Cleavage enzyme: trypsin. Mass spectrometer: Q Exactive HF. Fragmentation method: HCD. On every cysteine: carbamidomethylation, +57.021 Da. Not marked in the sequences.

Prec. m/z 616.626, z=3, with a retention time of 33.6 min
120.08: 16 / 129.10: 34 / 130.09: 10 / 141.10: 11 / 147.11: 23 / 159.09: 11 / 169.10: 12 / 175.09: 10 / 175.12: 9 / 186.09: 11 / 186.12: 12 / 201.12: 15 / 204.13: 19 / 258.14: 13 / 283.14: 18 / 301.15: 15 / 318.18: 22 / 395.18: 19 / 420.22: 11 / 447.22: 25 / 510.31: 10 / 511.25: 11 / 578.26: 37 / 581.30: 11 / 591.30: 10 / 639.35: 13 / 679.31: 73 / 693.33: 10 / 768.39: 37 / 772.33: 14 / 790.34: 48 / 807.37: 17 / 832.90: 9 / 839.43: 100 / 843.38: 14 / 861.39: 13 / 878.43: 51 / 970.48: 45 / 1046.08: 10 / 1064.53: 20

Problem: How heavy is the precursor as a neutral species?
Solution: 1846.856 Da, where the mass equals 3 times (m/z − 1.00728).

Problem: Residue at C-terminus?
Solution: Lysine (K).

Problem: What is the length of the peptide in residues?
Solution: The peptide has 17 residues.

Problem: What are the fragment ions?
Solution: 147.11 y1; 204.13 y2; 318.18 y3; 447.22 y4; 578.26 y5; 679.31 y6; 807.37 y7; 510.31 b5; 639.35 b6; 768.39 b7; 839.43 b8; 420.22 b8++; 970.48 b9; 129.10 y1-H2O; 130.09 y1-NH3; 186.12 y2-H2O; 301.15 y3-NH3; 790.34 y7-NH3; 395.18 y7-H2O++; 141.10 int PA-CO; 169.10 int PA; 186.09 int AN; 283.14 int PAN; 511.25 int PANVE

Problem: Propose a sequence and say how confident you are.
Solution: KPANVEEAMAQTMENGK 0.99

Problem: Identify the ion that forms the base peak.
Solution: The peak at m/z 839.43 is b8: the first 8 residues (KPANVEEA), charge 1+.

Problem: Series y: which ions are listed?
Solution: y1, y2, y3, y4, y5, y6 and y7.